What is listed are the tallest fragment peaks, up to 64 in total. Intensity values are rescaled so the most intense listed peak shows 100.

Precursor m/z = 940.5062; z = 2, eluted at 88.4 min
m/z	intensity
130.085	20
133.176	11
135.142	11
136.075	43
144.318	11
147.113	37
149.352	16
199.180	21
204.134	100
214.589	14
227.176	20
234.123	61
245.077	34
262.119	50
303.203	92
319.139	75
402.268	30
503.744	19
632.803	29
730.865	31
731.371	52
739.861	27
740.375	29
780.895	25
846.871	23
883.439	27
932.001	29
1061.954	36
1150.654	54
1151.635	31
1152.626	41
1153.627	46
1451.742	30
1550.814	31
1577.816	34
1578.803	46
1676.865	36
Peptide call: NFGLYNERVGNLTVVGK
Confidence in the match: 90%
Modified residues: none
Chemical formula: C84H134N24O25
Calculated monoisotopic mass: 1878.9952 Da
Precursor mass error: +1.4 ppm
Intensity explained: 58%
From protein: Aspartate aminotransferase, cytoplasmic (Got1, P05201)
Residues: 260-276
Species: Mus musculus
Peak identities:
| m/z | ion |
|---|---|
| 147.113 | y1 |
| 204.134 | y2 |
| 303.203 | y3 |
| 402.268 | y4 |
| 262.119 | b2 |
| 319.139 | b3 |
| 632.803 | b11^2 |
| 739.861 | b13^2 |
| 1577.816 | b14 |
| 1676.865 | b15 |
| 130.085 | y1-17 |
| 730.865 | b13-18^2 |
| 731.371 | b13-17^2 |
| 780.895 | b14-17^2 |
| 234.123 | a2 |
| 932.001 | p-17^2 |
| 136.075 | Imm-Y |

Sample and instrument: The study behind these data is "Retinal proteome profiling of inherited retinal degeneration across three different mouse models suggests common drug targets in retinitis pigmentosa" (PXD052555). Source organism: Mus musculus. Experimental condition: material: retina; genotype: Pde6b rd10 homozygous; health: retinitis pigmentosa model; time: postnatal day 38; setting: dark rearing to postnatal day 28, then cyclic light rearing for 9 days; sex: male. The digestion used trypsin. Tandem mass spectra were obtained on Q Exactive by means of HCD fragmentation.